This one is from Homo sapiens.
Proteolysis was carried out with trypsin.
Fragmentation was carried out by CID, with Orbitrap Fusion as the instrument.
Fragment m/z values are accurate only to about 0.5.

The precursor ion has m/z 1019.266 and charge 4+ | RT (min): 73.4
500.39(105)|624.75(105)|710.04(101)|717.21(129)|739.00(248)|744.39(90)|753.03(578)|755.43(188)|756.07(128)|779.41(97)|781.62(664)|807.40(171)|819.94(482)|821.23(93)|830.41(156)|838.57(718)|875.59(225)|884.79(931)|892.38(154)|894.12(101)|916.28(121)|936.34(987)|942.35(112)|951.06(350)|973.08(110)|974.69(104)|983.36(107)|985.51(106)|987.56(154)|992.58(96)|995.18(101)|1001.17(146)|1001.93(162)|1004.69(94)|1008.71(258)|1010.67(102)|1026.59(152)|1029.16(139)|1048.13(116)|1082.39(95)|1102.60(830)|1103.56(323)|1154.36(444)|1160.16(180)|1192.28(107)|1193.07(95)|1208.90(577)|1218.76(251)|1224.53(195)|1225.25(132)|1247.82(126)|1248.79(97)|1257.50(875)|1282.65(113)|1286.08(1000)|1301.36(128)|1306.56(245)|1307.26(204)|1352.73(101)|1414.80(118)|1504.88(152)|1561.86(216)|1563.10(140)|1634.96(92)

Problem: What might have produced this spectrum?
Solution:
1) (+229.16)-NRPPLPAGTNSK(+42.01)GPPDFSSDEEREPTPVLGSGAAAAGR (99%)

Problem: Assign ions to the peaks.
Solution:
* 500.39 = b2
* 717.21 = y9
* 753.03 = b12^2
* 755.43 = y16^2
* 779.41 = a5
* 781.62 = b13^2
* 807.40 = b5
* 819.94 = y17^2
* 830.41 = y10
* 838.57 = y25^3
* 884.79 = y18^2
* 936.34 = b16^2
* 942.35 = y19^2
* 951.06 = b24^3
* 983.36 = b25^3
* 985.51 = y20^2
* 1026.59 = y12
* 1029.16 = y21^2
* 1082.39 = b28^3
* 1102.60 = y22^2
* 1154.36 = b20^2
* 1160.16 = y23^2 or y35^3
* 1192.28 = y36^3
* 1208.90 = y24^2
* 1218.76 = b21^2
* 1224.53 = y14
* 1257.50 = y25^2
* 1286.08 = y26^2
* 1504.88 = b12
* 1561.86 = b13